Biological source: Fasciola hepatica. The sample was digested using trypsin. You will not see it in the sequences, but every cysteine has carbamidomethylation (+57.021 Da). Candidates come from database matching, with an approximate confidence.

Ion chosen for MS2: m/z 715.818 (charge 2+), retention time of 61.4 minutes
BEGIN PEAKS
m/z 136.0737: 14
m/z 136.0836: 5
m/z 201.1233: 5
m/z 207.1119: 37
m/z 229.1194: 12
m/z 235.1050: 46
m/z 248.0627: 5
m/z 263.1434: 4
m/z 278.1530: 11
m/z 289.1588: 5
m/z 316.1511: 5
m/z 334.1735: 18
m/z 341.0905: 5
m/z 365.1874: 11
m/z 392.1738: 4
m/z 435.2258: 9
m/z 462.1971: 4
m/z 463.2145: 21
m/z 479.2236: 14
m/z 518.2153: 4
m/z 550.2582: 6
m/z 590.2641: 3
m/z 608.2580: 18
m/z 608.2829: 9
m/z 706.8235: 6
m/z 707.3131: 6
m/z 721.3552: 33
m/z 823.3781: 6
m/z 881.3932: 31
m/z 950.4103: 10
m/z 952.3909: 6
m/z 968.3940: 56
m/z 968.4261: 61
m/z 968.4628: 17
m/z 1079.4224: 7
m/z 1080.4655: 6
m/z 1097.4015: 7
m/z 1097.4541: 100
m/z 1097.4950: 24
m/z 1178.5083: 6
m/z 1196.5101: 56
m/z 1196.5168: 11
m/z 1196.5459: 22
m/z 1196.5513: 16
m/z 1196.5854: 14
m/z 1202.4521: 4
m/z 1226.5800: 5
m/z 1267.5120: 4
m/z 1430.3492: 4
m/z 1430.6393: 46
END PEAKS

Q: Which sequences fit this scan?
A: AYVESCLENSMK
Match probability: 99%

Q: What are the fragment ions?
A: y2 at 278.1530; y3 at 365.1874; y4 at 479.2236; y5 at 608.2829; y6 at 721.3552; y7 at 881.3932; y8 at 968.4261; y9 at 1097.4541; y10 at 1196.5168; b2 at 235.1050; b3 at 334.1735; b4 at 463.2145; b5 at 550.2582; b7 at 823.3781; b8 at 952.3909; y4-NH3 at 462.1971; y5-H2O at 590.2641; y8-H2O at 950.4103; y10-H2O at 1178.5083; b11-NH3 at 1267.5120; a2 at 207.1119; a4 at 435.2258; parent-H2O²⁺ at 706.8235; parent-NH3²⁺ at 707.3131; int VE-CO at 201.1233; int VE at 229.1194; int VES at 316.1511; immonium Y at 136.0737

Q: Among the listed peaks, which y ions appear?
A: y2, y3, y4, y5, y6, y7, y8, y9 and y10.

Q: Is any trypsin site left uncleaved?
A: Zero missed sites.

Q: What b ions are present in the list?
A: b2, b3, b4, b5, b7 and b8.